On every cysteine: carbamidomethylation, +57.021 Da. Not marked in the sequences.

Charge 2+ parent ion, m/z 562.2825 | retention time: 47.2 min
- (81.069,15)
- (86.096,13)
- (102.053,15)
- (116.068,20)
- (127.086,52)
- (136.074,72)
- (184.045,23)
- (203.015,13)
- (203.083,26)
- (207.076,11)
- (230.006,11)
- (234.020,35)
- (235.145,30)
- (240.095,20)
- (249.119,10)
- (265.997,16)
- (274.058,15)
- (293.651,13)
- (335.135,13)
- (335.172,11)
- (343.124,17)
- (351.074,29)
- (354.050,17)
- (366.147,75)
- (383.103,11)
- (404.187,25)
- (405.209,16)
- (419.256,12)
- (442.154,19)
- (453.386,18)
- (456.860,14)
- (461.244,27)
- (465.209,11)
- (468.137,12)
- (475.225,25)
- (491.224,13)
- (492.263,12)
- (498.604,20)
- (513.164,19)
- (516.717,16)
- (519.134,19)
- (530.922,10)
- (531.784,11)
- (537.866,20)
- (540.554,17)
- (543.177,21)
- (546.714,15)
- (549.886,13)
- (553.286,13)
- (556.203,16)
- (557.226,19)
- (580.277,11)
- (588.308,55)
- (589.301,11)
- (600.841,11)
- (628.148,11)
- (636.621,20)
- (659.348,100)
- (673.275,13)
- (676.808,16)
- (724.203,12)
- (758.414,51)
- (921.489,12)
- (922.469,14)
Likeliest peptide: AMYVALADNR (0.99)
Mods: none
Molecular formula: C48H78N14O15S
Calculated monoisotopic mass: 1122.5492 Da
Error: +1.1 ppm
Share of listed intensity explained: 36%
Cleavages seen: 6 of 9
Protein's organism: Haloferax mediterranei
Specificity: one end was not made by the enzyme
Stretches of unproven order: A1-M2, D8-R10
Annotation: 659.348 = y6; 366.147 = b3; 136.074 = imm. Y; 588.308 = y5; 758.414 = y7; 461.244 = y8^2; 203.083 = b2; 404.187 = y3; 475.225 = y4; 86.096 = imm. L/I; 921.489 = y8; 465.209 = b4

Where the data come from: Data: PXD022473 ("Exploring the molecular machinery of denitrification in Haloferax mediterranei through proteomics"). Taxon: Haloferax mediterranei ATCC 33500. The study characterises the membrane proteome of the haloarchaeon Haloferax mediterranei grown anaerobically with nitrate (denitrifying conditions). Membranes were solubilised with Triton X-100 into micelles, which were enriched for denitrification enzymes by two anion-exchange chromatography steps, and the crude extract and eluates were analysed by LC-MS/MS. Conditions of this sample: strain: R-4 (ATCC 33500); material: membrane fraction (detergent micelles); genotype: wild type; treatment: anaerobic with 50 mM nitrate (denitrifying); time: 6 days anaerobic incubation; medium: 20% salt water with 0.5% yeast extract; extract: Triton X-100 solubilised membrane proteins; method: reversed-phase peptide LC, positive ESI QTOF, Auto MS/MS. Proteins were proteolysed with trypsin. The technique used to fragment the peptides was CID.